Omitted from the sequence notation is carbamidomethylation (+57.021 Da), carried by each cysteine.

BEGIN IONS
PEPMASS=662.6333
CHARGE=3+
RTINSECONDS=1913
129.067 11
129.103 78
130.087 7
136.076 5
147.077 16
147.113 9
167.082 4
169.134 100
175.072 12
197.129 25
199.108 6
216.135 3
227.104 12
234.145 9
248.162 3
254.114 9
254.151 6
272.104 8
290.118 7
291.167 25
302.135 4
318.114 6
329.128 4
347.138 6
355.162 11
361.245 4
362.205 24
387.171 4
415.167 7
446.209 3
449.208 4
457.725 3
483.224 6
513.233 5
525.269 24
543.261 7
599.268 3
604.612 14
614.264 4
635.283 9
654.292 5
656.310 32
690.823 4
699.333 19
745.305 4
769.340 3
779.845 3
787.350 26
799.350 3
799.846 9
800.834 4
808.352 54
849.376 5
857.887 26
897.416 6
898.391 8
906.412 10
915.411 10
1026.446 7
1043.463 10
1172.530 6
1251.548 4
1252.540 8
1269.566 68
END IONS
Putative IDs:
  SSPVGCKPEQ(deam)QMMYAGSK (probable, 95%)
Elemental formula: C82H132N22O29S3
Calculated monoisotopic mass: 1984.8693 Da
Explained intensity: 73%
Backbone bonds with an ion: 12 of 17
Assignments: 147.113 is y1, 234.145 is y2, 291.167 is y3, 362.205 is y4, 525.269 is y5, 656.310 is y6, 787.350 is y7, 915.411 is y8, 779.845 is y13^2, 808.352 is y14^2, 857.887 is y15^2, 906.412 is y16^2, 604.612 is y16^3, 175.072 is b2, 129.103 is y1-H2O, 130.087 is y1-NH3, 216.135 is y2-H2O, 769.340 is y7-H2O, 898.391 is y8-NH3, 449.208 is y8-H2O^2, 1026.446 is y9-H2O, 1252.540 is y11-H2O, 690.823 is y12-H2O^2, 799.350 is y14-H2O^2, 799.846 is y14-NH3^2, 849.376 is y15-NH3^2, 897.416 is y16-H2O^2, 254.114 is b3-H2O, 147.077 is a2, 129.067 is internal AG, 169.134 is internal PV-CO, 197.129 is internal PV, 199.108 is internal PE-CO, 227.104 is internal PE, 254.151 is internal PVG, 136.076 is immonium Y

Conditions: Sample species: Homo sapiens. Note that fragmentation was by HCD.